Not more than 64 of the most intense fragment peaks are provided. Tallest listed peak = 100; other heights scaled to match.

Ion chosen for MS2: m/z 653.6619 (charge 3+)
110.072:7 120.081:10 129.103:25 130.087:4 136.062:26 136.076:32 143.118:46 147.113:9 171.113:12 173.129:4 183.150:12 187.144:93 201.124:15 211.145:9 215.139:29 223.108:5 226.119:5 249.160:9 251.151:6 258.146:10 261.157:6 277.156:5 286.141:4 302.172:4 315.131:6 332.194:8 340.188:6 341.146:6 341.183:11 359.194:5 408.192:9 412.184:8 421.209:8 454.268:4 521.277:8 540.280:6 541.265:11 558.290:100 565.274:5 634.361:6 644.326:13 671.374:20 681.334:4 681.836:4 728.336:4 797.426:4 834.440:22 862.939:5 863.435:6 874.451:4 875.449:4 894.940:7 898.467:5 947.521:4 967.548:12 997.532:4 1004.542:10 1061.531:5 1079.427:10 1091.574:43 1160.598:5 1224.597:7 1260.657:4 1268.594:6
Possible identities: no peptide assigned

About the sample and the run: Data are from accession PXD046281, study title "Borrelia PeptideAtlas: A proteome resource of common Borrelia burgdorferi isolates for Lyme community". The sample comes from Borreliella burgdorferi. Experimental condition: run type: fraction series; strain: B31-5A4; extract: total proteome, high pH reversed-phase fractionation; fraction: fraction 2.